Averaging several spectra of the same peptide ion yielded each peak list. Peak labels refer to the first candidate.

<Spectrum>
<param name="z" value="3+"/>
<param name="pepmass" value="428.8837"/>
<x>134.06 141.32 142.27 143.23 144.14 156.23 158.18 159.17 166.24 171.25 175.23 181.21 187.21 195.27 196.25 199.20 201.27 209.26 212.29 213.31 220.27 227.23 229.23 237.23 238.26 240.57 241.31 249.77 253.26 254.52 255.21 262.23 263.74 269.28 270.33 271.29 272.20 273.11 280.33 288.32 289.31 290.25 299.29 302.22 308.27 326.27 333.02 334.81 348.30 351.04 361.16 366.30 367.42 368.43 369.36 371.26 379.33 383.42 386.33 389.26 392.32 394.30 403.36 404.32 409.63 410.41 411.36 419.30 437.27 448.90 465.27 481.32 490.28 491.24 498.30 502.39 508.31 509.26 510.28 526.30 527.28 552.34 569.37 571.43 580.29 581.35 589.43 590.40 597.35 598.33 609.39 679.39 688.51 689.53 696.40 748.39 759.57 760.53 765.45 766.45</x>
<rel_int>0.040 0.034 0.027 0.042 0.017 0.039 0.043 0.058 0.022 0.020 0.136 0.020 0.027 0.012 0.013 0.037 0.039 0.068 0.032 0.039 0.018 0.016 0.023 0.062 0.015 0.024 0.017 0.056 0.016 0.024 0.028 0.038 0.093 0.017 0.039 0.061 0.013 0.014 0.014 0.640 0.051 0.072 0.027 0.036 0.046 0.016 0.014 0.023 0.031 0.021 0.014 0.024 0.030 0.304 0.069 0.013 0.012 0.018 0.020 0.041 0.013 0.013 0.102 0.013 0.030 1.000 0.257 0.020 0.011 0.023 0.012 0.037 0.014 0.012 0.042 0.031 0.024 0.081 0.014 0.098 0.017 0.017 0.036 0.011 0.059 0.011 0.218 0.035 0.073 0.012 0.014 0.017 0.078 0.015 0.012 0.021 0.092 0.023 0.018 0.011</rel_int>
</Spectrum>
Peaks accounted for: 175.23: y1 +R, 288.32: y2 +L, 403.36: y3 +D, 502.39: y4 +V, 589.43: y5 +S, 688.51: y6 +V, 759.57: y7 +A, 448.90: y8^2 +H, 389.26: b3 +C[Carbamidomethyl]EV, 526.30: b4 +H, 263.74: b4^2, 597.35: b5 +A, 270.33: y2-18, 271.29: y2-17, 386.33: y3-17, 508.31: b4-18, 509.26: b4-17, 262.23: a2, 404.32: y3 13C, 510.28: b4-17 13C, 527.28: b4 13C, 590.40: y5 13C, 598.33: b5 13C, 689.53: y6 13C, 760.53: y7 13C
Matches:
- C[Carbamidomethyl]EVHAVSVDLR [99%]
Modifications: carbamidomethylation on C1
Intensity explained: 37%
Bond coverage: 8 of 10
Residues the ladder does not order: C1-V3

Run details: Origin (species): Zea mays. Fragmentation | HCD. The fragment scans are low resolution (about ±0.5 m/z).